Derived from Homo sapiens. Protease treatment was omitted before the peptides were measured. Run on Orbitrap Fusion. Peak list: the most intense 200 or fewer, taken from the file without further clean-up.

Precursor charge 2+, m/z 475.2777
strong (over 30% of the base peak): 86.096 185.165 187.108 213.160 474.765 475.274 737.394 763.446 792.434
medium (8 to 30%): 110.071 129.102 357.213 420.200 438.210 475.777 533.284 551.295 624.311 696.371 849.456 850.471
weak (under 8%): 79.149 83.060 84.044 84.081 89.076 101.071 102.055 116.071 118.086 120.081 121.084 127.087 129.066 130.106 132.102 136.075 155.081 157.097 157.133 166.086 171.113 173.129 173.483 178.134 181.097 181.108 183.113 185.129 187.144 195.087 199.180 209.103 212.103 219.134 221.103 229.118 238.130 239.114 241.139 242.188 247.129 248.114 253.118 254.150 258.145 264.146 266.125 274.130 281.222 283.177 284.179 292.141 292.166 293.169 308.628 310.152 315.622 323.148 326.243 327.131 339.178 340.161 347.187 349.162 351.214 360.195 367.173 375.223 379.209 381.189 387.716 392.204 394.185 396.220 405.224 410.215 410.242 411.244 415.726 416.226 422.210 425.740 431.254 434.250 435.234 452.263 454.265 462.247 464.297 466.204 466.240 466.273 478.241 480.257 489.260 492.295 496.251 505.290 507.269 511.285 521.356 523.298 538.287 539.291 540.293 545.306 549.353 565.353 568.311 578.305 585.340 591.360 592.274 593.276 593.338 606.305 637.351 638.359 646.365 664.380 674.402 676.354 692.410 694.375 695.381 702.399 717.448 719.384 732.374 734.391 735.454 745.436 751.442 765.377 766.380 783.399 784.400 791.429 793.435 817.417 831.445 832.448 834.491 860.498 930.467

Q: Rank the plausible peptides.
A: {"VLLGAHTAPA": "very high, 99%"}

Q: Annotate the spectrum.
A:
737.394  y8
475.274  parent(2+)
185.165  a2
763.446  b8
187.108  y2
86.096  imm. L/I
213.160  b2
624.311  y7
475.777  parent(2+)+i
110.071  imm. H
850.471  y9
745.436  b8-18
266.125  internal GAH
239.114  internal HT
379.209  internal LGAH
310.152  internal AHT
367.173  internal GAHT
326.243  b3
719.384  y8-18
221.103  internal HT-18
692.410  b7
292.141  internal AHT-18
860.498  b9
496.251  y5
735.454  a8
674.402  b7-18
478.241  y5-18
591.360  b6
209.103  internal AH
181.108  internal AH-28
606.305  y7-18
466.273  parent-18(2+)
101.071  internal GA-28
258.145  y3
171.113  internal LG
360.195  y8-18(2+)
381.189  internal AHTA
425.740  y9(2+)
129.066  internal GA
Another precursor seems to contribute: VGPGVYKEV/2 at m/z 474.26, with y1 118.086, b2 157.097, y2 247.129, b3 254.150, y3 375.223, b5 410.242, y4 538.287, y5 637.351, y6 694.375, y7 791.429